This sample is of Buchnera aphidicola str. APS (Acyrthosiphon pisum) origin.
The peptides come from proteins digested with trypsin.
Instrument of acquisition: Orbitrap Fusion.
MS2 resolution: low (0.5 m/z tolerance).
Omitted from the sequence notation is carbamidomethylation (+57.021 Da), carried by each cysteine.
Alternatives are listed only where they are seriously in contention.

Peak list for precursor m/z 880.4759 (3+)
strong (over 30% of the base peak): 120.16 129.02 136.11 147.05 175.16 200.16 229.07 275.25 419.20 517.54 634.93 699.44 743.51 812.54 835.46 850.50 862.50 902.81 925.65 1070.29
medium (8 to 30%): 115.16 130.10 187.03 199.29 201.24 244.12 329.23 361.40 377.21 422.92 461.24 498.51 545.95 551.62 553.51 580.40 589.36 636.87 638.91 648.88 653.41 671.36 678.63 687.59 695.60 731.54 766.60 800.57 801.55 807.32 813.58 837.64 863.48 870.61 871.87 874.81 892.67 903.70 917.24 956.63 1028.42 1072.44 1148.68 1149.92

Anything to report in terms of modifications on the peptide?
No modifications to list.

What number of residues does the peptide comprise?
Length: 22 residues.

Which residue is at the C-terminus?
Lysine, written K.

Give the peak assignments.
147.05 → y1
275.25 → y2
743.51 → y6
1148.68 → y9
638.91 → y10(2+)
917.24 → y15(2+)
1149.92 → y19(2+)
229.07 → b2
807.32 → b7
671.36 → b17(3+)
1070.29 → b18(2+)
129.02 → y1-H2O
461.24 → b4-H2O or b8(2+)
874.81 → precursor-H2O(3+)
136.11 → immonium Y

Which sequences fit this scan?
1) NNLHSQINIITDKYLENQIIQK (prob. 0.99)

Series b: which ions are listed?
b2, b7, b17 and b18.

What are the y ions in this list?
y1, y2, y6, y9, y10, y15 and y19.